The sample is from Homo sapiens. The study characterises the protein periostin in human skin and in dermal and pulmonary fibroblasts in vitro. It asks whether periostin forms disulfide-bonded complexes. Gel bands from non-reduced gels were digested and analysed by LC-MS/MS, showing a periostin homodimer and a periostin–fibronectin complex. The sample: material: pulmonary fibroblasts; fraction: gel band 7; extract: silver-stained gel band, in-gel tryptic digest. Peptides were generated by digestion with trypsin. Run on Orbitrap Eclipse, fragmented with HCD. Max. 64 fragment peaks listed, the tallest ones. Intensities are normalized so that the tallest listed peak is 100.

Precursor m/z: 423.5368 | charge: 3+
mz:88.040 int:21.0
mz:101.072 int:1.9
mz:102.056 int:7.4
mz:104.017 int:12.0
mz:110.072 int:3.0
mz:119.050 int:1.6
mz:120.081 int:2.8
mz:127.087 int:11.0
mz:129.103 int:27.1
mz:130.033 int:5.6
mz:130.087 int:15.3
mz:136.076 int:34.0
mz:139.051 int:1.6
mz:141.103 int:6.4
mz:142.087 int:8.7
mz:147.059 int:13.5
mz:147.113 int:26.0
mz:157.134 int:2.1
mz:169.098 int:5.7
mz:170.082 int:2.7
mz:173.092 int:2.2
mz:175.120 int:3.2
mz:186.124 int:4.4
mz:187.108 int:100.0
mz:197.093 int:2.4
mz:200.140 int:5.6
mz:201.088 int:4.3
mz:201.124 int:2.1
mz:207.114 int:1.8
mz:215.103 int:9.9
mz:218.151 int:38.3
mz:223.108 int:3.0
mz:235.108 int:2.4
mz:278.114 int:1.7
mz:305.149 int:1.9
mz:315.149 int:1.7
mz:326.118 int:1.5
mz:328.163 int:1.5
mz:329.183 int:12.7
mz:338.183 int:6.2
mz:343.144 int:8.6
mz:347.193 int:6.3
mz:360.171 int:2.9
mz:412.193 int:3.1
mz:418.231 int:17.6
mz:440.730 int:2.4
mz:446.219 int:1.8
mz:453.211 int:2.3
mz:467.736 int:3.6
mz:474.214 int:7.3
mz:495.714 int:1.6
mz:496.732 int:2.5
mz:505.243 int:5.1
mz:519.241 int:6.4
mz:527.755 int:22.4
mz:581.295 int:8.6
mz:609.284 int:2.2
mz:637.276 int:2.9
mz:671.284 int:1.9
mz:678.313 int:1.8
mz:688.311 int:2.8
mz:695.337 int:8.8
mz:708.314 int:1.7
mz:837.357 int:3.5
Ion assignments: a1 = 88.040 | immonium Q = 101.072 | immonium E = 102.056 | y1-H2O = 129.103 | y1-NH3 = 130.087 | immonium Y = 136.076 | y1 = 147.113 | internal-EA-CO = 173.092 | a2 = 187.108 | b2-H2O = 197.093 | y2-H2O = 200.140 | internal-EA = 201.088 | y2-NH3 = 201.124 | b2 = 215.103 | y2 = 218.151 | internal-NY = 278.114 | y3-H2O = 329.183 | y3 = 347.193 | y7++ = 440.730 | y8-NH3++ = 519.241 | y8++ = 527.755
Best match: DVC(+71.04)KNYQEAK
How sure: 0.90
Not ruled out: none
Modified residues: propionamide on C3
Protein's organism: Bos taurus
Neutral mass: 1267.589 Da
Order taken from the database: D1-V2, K4-Q7